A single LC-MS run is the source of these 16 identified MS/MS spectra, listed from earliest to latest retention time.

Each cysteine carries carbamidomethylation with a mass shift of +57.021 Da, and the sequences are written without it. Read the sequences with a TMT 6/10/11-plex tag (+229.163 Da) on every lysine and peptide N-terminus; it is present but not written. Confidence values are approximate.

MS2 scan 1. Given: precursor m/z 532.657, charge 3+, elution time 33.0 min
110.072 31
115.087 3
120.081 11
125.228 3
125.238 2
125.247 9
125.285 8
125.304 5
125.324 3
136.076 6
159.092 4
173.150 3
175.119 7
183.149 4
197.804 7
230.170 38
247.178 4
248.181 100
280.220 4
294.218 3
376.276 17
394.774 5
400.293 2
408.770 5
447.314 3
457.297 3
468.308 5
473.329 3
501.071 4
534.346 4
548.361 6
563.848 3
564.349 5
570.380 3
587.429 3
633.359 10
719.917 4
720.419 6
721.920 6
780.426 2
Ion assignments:
ion	m/z
imm. F	120.081
intact tag	230.170
b1^2	294.218
y1	376.276
b3^2	408.770
b1	587.429
y3	633.359
y4	780.426
Best hit: KTQFPCK
Confidence: 90%

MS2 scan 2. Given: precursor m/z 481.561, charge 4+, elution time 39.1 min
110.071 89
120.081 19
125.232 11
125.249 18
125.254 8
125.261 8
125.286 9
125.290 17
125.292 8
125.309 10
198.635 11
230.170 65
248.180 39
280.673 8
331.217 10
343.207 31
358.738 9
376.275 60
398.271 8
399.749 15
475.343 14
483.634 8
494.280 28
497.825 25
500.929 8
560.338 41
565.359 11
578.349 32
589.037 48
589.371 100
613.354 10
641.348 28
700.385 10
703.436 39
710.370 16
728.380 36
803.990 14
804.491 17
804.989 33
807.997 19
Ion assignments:
ion	m/z
imm. F	120.081
intact tag	230.170
b2^2	358.738
y1	376.275
y2	475.343
b6^3	483.634
y4	703.436
Best hit: KEFKPMVK
Confidence: 90%

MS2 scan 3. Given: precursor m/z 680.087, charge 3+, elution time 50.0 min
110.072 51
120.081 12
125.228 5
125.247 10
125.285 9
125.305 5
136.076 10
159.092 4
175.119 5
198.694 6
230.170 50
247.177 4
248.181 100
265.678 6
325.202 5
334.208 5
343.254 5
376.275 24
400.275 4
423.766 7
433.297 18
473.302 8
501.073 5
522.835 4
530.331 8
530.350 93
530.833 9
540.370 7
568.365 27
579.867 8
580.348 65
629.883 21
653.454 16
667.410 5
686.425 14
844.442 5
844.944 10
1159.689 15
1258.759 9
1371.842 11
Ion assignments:
ion	m/z
imm. H	110.072
intact tag	230.170
y3^2	265.678
y4^2	334.208
y1	376.275
b3^2	423.766
y2	433.297
b4^2	473.302
b5^2	522.835
y3	530.350
b6^2	580.348
b7^2	629.883
y4	667.410
b8^2	686.425
b6	1159.689
b7	1258.759
b8	1371.842
Best hit: KQMVVDVLHPGK
Confidence: 99%

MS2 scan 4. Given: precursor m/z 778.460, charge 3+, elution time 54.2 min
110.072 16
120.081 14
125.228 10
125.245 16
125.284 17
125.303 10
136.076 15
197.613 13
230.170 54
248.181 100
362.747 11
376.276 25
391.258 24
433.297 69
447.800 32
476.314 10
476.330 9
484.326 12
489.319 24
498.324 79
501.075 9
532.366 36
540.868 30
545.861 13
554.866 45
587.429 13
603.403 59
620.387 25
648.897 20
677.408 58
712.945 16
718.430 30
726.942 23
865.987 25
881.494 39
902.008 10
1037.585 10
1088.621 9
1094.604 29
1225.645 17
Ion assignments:
ion	m/z
imm. H	110.072
imm. Y	136.076
intact tag	230.170
b2^2	362.747
y1	376.276
b3^2	391.258
y2	433.297
b4^2	447.800
b5-H2O^2	489.319
b5^2	498.324
y3	532.366
b6-H2O^2	545.861
b6^2	554.866
b1	587.429
y4	603.403
b7^2	620.387
b8^2	648.897
b9^2	677.408
y5	718.430
b10^2	726.942
b12^2	865.987
y6	881.494
y8	1037.585
y9	1094.604
y10	1225.645
Best hit: KHGITIMGGVYDAVGK
Confidence: 99%

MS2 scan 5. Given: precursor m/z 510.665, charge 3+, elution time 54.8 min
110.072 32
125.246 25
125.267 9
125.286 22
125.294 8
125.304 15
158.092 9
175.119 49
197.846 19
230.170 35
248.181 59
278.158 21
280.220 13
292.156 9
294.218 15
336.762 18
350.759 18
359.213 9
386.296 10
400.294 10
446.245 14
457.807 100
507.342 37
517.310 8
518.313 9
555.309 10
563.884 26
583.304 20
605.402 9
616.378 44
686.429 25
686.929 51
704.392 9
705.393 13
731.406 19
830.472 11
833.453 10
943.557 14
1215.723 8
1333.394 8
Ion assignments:
ion	m/z
y1-NH3	158.092
y1	175.119
intact tag	230.170
b1^2	294.218
b2^2	350.759
b3^2	400.294
b4^2	457.807
b5^2	507.342
y4	517.310
b6^2	563.884
b7-H2O^2	605.402
y5	616.378
y6	731.406
y7	830.472
y8	943.557
Best hit: KLVDVLTQR
Confidence: 99%

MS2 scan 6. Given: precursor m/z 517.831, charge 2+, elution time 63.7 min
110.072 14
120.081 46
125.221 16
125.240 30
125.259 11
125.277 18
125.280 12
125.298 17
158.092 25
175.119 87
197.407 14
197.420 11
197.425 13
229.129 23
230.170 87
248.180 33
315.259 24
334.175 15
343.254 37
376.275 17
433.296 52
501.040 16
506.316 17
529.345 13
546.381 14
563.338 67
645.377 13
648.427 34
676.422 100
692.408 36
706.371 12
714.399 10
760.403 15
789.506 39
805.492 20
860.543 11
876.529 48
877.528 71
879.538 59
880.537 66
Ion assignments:
ion	m/z
y1-NH3	158.092
y1	175.119
y2-NH3	229.129
intact tag	230.170
a1	315.259
int(YGL)	334.175
b1	343.254
b2	506.316
y5	529.345
b3	563.338
a4	648.427
b4	676.422
y6	692.408
b5	789.506
b6	860.543
Best hit: LYGLLAR
Confidence: 95%
Alternatives: LYGLIAR, probability 5%
I/L variants: identical fragment masses.

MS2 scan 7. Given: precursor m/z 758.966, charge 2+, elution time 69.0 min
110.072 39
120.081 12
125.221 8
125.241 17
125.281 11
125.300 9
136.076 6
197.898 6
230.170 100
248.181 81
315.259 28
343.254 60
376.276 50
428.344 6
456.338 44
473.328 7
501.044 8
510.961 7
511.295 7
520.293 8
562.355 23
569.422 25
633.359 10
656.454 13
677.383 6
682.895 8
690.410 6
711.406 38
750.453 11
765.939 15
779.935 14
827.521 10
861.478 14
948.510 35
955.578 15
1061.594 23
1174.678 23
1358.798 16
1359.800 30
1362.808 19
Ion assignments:
ion	m/z
intact tag	230.170
a1	315.259
b1	343.254
y1	376.276
a2	428.344
b2	456.338
y2	562.355
b3	569.422
b4	656.454
y3	690.410
prec-NH3^2	750.453
b6	827.521
y5	861.478
y6	948.510
b7	955.578
y7	1061.594
y8	1174.678
Best hit: LLLSGNQWK
Confidence: 99%

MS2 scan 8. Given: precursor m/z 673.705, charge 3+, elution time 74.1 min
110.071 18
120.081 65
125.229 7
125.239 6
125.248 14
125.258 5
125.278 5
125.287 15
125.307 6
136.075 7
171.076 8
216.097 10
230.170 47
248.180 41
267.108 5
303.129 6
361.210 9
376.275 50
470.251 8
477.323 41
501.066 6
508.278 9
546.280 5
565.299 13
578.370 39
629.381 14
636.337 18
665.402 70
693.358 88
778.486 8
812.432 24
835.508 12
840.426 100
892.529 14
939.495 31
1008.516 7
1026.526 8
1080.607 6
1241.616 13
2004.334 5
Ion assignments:
ion	m/z
imm. F	120.081
int(TGG)	216.097
intact tag	230.170
int(STGG)	303.129
b1	361.210
y1	376.275
y2	477.323
b2	508.278
b3	565.299
y3	578.370
b4	636.337
y4	665.402
b5	693.358
y5	778.486
a6	812.432
y6	835.508
b6	840.426
y7	892.529
b7	939.495
b8-H2O	1008.516
b8	1026.526
y9	1080.607
b11	1241.616
Best hit: MFGAGFVSTGGLSTTK
Confidence: 99%

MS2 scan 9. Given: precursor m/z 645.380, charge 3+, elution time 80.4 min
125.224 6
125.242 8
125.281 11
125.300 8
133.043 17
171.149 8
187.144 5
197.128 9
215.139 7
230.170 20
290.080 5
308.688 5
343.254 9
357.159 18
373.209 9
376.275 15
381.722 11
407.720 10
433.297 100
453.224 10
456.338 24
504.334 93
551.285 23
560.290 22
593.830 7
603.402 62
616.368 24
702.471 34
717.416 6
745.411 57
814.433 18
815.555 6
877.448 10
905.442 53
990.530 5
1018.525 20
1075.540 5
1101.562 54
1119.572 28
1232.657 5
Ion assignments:
ion	m/z
imm. C(cam)	133.043
int(LT-CO)	187.144
int(LT-H2O)	197.128
int(LT)	215.139
intact tag	230.170
int(CE)	290.080
b1	343.254
y1	376.275
y2	433.297
b2	456.338
y3	504.334
y4	603.402
b3	616.368
y5	702.471
a4	717.416
b4	745.411
y6	815.555
a5	877.448
b5	905.442
a6	990.530
b6	1018.525
b7-H2O	1101.562
b7	1119.572
b8	1232.657
Best hit: LLCECLTIVVAGK
Confidence: 99%

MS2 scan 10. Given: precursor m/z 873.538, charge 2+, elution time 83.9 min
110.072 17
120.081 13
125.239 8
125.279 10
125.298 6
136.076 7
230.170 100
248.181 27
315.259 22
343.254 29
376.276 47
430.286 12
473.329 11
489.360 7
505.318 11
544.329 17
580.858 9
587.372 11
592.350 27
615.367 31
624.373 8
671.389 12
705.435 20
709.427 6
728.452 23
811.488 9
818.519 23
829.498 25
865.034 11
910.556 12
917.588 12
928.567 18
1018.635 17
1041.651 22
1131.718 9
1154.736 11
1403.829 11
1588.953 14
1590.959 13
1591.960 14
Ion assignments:
ion	m/z
intact tag	230.170
a1	315.259
b1	343.254
y1	376.276
b2	430.286
y2	505.318
b3	544.329
a4	587.372
y3	592.350
b4	615.367
y4	705.435
b5	728.452
b6-H2O	811.488
y5	818.519
b6	829.498
prec-NH3^2	865.034
b7-H2O	910.556
y6	917.588
b7	928.567
y7	1018.635
b8	1041.651
y8	1131.718
b9	1154.736
y11	1403.829
Best hit: ISNALTVLLSEK
Confidence: 90%

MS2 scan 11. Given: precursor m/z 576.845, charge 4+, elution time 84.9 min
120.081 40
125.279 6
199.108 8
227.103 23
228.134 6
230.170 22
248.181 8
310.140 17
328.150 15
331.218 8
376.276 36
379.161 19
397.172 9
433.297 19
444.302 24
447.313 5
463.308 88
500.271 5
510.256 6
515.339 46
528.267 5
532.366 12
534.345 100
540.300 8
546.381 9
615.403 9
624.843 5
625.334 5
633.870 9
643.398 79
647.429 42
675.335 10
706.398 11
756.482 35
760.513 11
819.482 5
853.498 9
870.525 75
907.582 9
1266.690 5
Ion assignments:
ion	m/z
imm. F	120.081
int(PE-CO)	199.108
int(PE)	227.103
int(LN)	228.134
intact tag	230.170
int(PET-H2O)	310.140
int(PET)	328.150
b1	331.218
y1	376.276
b2	444.302
y2	463.308
b3	515.339
int(PETSL)	528.267
y3	534.345
a4	615.403
b4	643.398
y4	647.429
int(PETSLF)	675.335
b5	756.482
y5	760.513
b6-NH3	853.498
b6	870.525
y6	907.582
b10-H2O	1266.690
Best hit: TLAQLNPETSLFIIASK
Confidence: 99%

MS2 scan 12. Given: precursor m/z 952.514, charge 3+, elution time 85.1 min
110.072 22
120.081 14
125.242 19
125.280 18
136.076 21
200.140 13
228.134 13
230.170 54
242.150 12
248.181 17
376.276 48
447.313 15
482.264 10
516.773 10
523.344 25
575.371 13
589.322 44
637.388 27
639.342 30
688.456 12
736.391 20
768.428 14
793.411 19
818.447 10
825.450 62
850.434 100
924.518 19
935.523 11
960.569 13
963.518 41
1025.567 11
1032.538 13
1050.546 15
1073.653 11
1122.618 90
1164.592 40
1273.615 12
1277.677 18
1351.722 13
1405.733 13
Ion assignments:
ion	m/z
imm. F	120.081
int(NL-CO)	200.140
int(NL)	228.134
intact tag	230.170
int(LQ)	242.150
y1	376.276
y2	523.344
b3	589.322
y3	637.388
b4	736.391
y4	768.428
b5	793.411
y5	825.450
b6	850.434
y6	924.518
a7	935.523
b7	963.518
y7	1025.567
b8-H2O	1032.538
b8	1050.546
y8	1122.618
b9	1164.592
b10	1277.677
y10	1351.722
b11	1405.733
Best hit: MLDFGGLSNLQVTQPTVGMNFK
Confidence: 99%

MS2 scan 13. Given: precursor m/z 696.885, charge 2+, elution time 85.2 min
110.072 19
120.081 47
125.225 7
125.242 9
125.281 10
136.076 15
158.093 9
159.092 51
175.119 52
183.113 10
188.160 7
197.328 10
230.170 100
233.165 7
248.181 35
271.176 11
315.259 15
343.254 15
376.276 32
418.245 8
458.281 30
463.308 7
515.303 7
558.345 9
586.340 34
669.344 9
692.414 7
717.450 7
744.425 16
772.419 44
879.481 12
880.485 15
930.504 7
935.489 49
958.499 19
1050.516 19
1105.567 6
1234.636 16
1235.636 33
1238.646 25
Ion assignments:
ion	m/z
imm. F	120.081
y1-NH3	158.093
imm. W	159.092
y1	175.119
intact tag	230.170
y2-NH3	271.176
a1	315.259
b1	343.254
y3-NH3	418.245
b2	458.281
b3	515.303
a4	558.345
b4	586.340
a5	744.425
b5	772.419
a6	930.504
y7	935.489
b6	958.499
y8	1050.516
b7	1105.567
Best hit: IDGAWWFLR
Confidence: 99%

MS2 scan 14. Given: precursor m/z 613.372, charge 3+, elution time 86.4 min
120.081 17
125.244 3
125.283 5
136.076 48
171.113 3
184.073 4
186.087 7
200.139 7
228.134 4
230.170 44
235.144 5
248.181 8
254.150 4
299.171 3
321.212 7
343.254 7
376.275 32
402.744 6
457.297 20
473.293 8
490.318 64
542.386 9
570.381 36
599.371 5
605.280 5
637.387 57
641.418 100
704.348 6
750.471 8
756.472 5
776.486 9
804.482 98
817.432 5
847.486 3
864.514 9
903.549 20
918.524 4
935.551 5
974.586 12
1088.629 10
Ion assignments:
ion	m/z
imm. F	120.081
imm. Y	136.076
int(VA)	171.113
int(AN)	186.087
int(NL-CO)	200.139
int(NL)	228.134
intact tag	230.170
int(NLA)	299.171
b1	343.254
y1	376.275
b2	457.297
y2-NH3	473.293
y2	490.318
a3	542.386
b3	570.381
y3	637.387
b4	641.418
y4	750.471
a5	776.486
b5	804.482
y5-NH3	847.486
y5	864.514
b6	903.549
y6-NH3	918.524
y6	935.551
b7	974.586
b8	1088.629
Best hit: LNLAYVANLFNK
Confidence: 99%

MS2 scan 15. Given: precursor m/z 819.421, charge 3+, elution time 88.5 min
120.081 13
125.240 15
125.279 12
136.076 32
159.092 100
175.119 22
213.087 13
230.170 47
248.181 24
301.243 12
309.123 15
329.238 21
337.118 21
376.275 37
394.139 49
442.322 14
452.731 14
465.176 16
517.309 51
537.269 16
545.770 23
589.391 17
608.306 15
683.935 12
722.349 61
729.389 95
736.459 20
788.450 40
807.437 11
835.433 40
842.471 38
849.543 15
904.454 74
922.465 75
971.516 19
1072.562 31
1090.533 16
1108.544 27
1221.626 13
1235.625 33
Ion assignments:
ion	m/z
imm. F	120.081
imm. Y	136.076
imm. W	159.092
y1	175.119
int(PD)	213.087
intact tag	230.170
y4	517.309
b2	537.269
b3	608.306
b4	722.349
y6	729.389
a5	807.437
b5	835.433
y7	842.471
b6-H2O	904.454
b6	922.465
y8	971.516
y9	1072.562
b7-H2O	1090.533
b7	1108.544
b8	1221.626
y10	1235.625
Best hit: FCANISWLYTELPDLTQR
Confidence: 99%

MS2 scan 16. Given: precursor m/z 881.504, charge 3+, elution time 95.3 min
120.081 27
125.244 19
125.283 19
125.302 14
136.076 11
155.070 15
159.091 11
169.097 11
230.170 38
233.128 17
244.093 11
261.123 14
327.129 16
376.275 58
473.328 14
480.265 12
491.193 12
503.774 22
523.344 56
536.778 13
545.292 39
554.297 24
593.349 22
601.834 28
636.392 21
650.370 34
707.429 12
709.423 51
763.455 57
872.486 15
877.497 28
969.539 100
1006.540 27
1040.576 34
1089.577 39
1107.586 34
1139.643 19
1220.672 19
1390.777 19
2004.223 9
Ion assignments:
ion	m/z
imm. F	120.081
imm. Y	136.076
imm. W	159.091
int(AP)	169.097
intact tag	230.170
int(PY-CO)	233.128
int(NE)	244.093
int(PY)	261.123
y1	376.275
b2	480.265
y2	523.344
b3	593.349
b4	650.370
y3	709.423
b5	763.455
y4	872.486
b6	877.497
y5	969.539
b7	1006.540
y6	1040.576
b8-H2O	1089.577
b8	1107.586
y7	1139.643
b9	1220.672
b11	1390.777
Best hit: YSIGLNETLLGIVAPYWFK
Confidence: 99%

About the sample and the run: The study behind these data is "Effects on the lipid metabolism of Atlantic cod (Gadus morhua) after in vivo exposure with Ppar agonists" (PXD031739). Biological source: Gadus morhua. Liver lysed in urea, trypsin digested, TMT 10-plex labelled, high-pH reversed-phase fractionated into 8 fractions, 2-hour nano-LC gradient, Q Exactive HF. Experimental condition: material: liver. The protease here was trypsin. Fragmented by HCD.